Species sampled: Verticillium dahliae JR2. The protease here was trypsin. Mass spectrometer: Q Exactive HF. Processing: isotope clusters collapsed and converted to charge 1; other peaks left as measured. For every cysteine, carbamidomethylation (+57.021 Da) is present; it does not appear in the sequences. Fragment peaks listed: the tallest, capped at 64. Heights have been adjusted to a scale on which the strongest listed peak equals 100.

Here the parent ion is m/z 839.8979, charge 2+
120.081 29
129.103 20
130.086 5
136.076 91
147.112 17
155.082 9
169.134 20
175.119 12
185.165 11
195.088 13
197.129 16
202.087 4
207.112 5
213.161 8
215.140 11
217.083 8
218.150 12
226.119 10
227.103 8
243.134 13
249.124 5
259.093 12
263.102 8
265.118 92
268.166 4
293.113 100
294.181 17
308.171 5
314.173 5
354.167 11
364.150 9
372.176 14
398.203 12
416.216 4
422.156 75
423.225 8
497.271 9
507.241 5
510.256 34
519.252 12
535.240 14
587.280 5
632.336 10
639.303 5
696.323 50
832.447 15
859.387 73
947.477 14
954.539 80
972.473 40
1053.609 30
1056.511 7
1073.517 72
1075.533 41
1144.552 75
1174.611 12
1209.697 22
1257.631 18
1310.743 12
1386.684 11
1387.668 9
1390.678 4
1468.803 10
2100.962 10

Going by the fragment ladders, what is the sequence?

With a charge of 2+, the precursor at m/z 839.8979 amounts to 1677.781 Da as a neutral molecule.

y series, read from the C-terminus, starting from water plus a proton (19.018):
y1 147.112: +128.094 = K
y2 294.181: +147.069 = F
y3 423.225: +129.044 = E
y4 510.256: +87.031 = S
y5 639.303: +129.047 = E
y6 696.323: +57.020 = G
y7 859.387: +163.064 = Y
y8 972.473: +113.086 = L/I
y9 1073.517: +101.044 = T
y10 1144.552: +71.035 = A
y11 1257.631: +113.079 = L/I
y12 1386.684: +129.053 = E
Final y -> MH+: 292.10 = perhaps E + Y (order unknown)

The b-ion series, read from the N-terminus, with a start of 1.007 (one proton):
b2 293.113: +292.106 = perhaps E + Y (order unknown)
b3 422.156: +129.043 = E
b4 535.240: +113.084 = L/I

Combined: <292.106>ELATLYGESEFK. These steps give only the mass of each gap. L is written for L/I.

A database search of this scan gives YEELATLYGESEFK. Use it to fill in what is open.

292.106: YE, 292.106 by calculation
Whole peptide: calculated 1677.777 Da, measured 1677.781.

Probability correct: 0.99
Fragment ions: [(120.081, "imm(F)"), (129.103, "y1-H2O"), (130.086, "y1-NH3"), (136.076, "imm(Y)"), (147.112, "y1"), (197.129, "int. TL-H2O"), (215.140, "int. TL"), (217.083, "int. ES"), (243.134, "int. EL"), (259.093, "int. EE"), (265.118, "a2"), (293.113, "b2"), (294.181, "y2"), (314.173, "int. ELA"), (354.167, "int. EEL-H2O"), (364.150, "int. SEF"), (372.176, "int. EEL"), (422.156, "b3"), (423.225, "y3"), (510.256, "y4"), (535.240, "b4"), (639.303, "y5"), (696.323, "y6"), (859.387, "y7"), (972.473, "y8"), (1073.517, "y9"), (1144.552, "y10"), (1257.631, "y11"), (1386.684, "y12")]